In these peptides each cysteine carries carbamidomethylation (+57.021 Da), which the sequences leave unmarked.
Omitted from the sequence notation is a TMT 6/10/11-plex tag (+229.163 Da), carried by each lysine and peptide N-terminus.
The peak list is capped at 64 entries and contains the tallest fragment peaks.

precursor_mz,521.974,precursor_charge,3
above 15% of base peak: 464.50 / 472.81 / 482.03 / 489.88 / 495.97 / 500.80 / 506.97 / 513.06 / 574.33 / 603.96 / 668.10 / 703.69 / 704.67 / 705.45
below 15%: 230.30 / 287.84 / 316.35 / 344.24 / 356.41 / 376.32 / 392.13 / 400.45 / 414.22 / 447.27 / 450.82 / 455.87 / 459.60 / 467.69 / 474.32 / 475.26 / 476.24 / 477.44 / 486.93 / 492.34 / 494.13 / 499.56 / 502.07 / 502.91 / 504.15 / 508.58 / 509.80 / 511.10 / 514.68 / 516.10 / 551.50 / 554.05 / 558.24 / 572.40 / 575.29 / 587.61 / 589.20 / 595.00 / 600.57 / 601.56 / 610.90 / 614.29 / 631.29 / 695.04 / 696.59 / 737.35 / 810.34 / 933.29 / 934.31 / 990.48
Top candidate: NMRPVYPTK - secure, 99%
Modifications: only the fixed ones
Calculated monoisotopic mass: 1562.9009 Da
Share of listed intensity explained: 23%
Cleavages seen: 7 of 8
Source protein: Ectonucleotide pyrophosphatase/phosphodiesterase family member 1 (ENPP1, P22413)
Protein positions: 247-255
Observed mass: 1562.900 Da
Order not shown by the fragments: P4-V5
Annotation:
* 287.84 = y3(2+)
* 316.35 = b3(2+) or a1
* 344.24 = b1
* 376.32 = y1
* 414.22 = b5(2+)
* 447.27 = a2
* 475.26 = b2
* 477.44 = y2
* 486.93 = b6-18(2+)
* 495.97 = b6(2+)
* 516.10 = prec-18(3+)
* 574.33 = y3
* 575.29 = y3 13C
* 595.00 = b8(2+)
* 610.90 = y8(2+)
* 614.29 = b3-17
* 631.29 = b3
* 737.35 = y4
* 990.48 = b6

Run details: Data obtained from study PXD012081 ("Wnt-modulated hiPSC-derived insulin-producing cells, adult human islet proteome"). The sample material stems from Homo sapiens. Sample conditions: run type: fraction series; material: hiPSC-derived pancreatic endocrine cells and adult pancreatic islets (mixed in TMT pool); extract: basic pH reversed-phase peptide fraction. The digesting enzyme was trypsin. Data were collected with CID fragmentation on Orbitrap Fusion. Expect fragment mass errors of up to 0.5 m/z.